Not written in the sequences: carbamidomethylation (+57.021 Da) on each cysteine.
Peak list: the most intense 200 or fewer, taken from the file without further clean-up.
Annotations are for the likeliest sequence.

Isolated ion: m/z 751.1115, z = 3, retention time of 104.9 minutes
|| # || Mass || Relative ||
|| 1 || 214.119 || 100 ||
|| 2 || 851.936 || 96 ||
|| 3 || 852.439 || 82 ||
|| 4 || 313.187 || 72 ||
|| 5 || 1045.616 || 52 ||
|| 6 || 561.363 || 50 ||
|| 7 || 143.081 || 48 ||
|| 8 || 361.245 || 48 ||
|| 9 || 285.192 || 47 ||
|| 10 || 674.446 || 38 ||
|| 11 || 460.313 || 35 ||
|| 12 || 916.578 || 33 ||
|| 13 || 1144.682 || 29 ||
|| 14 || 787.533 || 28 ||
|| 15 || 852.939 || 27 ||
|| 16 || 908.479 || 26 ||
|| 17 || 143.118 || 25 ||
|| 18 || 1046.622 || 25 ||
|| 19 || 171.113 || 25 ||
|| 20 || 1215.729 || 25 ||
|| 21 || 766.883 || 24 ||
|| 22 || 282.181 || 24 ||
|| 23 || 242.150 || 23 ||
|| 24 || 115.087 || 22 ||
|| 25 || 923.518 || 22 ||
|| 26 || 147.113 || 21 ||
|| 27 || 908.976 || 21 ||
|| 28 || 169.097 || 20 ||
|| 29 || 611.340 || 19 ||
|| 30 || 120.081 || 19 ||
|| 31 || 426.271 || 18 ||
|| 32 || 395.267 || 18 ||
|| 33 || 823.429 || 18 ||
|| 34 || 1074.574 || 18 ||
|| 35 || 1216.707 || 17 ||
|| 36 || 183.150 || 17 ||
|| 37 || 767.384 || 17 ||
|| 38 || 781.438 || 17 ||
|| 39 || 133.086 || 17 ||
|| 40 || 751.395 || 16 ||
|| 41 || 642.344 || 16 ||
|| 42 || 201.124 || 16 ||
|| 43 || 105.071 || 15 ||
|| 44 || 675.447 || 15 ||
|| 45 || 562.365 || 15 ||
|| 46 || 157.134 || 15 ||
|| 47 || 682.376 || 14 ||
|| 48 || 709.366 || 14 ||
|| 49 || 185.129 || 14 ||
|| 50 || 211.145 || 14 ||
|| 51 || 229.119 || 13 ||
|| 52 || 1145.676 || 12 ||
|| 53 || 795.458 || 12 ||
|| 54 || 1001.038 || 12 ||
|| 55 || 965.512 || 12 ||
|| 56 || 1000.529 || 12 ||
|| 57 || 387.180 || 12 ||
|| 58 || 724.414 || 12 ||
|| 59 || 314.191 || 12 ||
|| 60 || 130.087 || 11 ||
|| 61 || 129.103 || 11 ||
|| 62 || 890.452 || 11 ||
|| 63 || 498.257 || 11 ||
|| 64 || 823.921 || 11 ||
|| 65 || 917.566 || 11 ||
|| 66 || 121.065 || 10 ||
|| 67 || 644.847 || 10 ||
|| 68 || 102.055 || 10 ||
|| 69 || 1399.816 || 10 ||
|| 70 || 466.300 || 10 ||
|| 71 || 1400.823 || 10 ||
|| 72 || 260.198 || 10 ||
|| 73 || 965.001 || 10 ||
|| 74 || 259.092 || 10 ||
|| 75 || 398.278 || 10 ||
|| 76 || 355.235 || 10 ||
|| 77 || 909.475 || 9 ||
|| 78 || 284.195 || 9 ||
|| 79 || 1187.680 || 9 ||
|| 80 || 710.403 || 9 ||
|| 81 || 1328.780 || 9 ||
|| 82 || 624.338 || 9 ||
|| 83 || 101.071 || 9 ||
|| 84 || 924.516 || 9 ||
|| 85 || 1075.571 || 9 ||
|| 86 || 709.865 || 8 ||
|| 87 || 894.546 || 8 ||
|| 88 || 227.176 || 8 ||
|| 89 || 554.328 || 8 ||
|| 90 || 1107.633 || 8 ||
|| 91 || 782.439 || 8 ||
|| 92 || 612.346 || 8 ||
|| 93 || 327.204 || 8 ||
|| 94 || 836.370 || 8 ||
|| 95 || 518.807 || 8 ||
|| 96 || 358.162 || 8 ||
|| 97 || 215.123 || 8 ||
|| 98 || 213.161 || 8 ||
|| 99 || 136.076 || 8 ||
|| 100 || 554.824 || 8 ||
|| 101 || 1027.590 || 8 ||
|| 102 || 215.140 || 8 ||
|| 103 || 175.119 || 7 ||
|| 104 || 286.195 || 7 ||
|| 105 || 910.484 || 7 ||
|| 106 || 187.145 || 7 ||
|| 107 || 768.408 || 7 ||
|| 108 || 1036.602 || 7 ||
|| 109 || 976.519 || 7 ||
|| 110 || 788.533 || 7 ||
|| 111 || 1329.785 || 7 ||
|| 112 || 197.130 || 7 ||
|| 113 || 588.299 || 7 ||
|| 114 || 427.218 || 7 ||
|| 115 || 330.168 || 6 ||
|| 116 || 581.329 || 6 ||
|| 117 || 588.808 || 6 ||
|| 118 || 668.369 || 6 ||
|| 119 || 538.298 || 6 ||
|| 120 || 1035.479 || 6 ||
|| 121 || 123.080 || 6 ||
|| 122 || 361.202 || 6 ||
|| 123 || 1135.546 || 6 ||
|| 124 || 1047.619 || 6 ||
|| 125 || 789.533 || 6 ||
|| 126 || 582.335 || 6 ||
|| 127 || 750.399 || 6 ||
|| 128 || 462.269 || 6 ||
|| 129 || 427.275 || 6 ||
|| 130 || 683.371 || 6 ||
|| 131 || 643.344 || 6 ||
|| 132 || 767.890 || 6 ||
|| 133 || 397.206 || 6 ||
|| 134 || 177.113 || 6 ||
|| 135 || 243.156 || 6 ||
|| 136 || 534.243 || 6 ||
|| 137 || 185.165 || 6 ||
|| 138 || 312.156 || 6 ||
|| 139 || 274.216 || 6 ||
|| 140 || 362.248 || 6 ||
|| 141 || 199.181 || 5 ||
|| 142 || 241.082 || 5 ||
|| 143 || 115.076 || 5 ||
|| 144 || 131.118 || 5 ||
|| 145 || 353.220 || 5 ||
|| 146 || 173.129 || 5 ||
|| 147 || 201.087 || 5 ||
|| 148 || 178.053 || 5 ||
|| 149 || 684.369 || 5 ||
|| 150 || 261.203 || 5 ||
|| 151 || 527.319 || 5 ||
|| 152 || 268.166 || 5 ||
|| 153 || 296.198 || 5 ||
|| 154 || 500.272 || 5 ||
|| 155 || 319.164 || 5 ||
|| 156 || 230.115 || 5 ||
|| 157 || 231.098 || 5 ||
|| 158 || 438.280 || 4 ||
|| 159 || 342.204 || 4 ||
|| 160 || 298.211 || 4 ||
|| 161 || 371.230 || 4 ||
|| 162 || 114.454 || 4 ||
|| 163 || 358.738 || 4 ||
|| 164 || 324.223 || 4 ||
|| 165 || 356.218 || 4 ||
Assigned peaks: 102.055 immonium E, 115.087 a2, 129.103 y1-H2O, 130.087 y1-NH3, 143.081 b2, 143.118 internal AV-CO, 147.113 y1, 157.134 internal IA-CO, 171.113 internal AV, 173.129 internal TV-CO, 183.150 internal PI-CO, 185.129 internal IA, 185.165 internal VI-CO, 187.145 internal IT-CO, 197.130 internal IT-H2O, 199.181 internal IL-CO, 201.124 internal TV, 211.145 internal PI, 213.161 internal VI, 214.119 b3, 215.123 b3 13C, 215.140 internal IT, 227.176 internal IL, 229.119 internal VE, 231.098 internal EE-CO, 241.082 internal EE-H2O, 242.150 internal AAV, 243.156 internal AAV 13C, 259.092 internal EE, 260.198 y2, 282.181 internal PIA, 284.195 internal AVI, 285.192 a4, 286.195 a4 13C, 298.211 internal IAI, 312.156 internal ITD-H2O, 313.187 b4, 314.191 b4 13C, 330.168 internal ITD, 355.235 internal AAVI, 356.218 internal EIL, 358.162 internal VEE, 361.245 y3, 362.248 y3 13C, 395.267 internal PIAI, 397.206 internal DPIA, 398.278 a5, 426.271 b5, 427.218 internal ITDP, 427.275 b5 13C, 460.313 y4, 466.300 internal PIAIA, 527.319 b6, 561.363 y5, 562.365 y5 13C, 624.338 b7-H2O, 642.344 b7, 643.344 b7 13C, 674.446 y6, 675.447 y6 13C, 787.533 y7, 788.533 y7 13C, 789.533 y7 13C2, 916.578 y8, 923.518 b10, 924.516 b10 13C, 1027.590 y9-H2O, 1036.602 b11, 1045.616 y9, 1046.622 y9 13C, 1047.619 y9 13C2, 1107.633 b12, 1144.682 y10, 1145.676 y10 13C, 1215.729 y11
Putative IDs:
1. AAAVITDPIAIAVEEILTVTIK	very strong, 99%
Molecular formula: C103H179N23O32
Precursor mass error: +1.8 ppm
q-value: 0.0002
Neutral mass: 2250.313 Da

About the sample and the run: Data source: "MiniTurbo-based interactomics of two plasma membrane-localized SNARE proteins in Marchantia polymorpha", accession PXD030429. Organism of origin: Marchantia polymorpha. enzyme=trypsin. The instrument in this experiment was Q Exactive; ions were fragmented by HCD.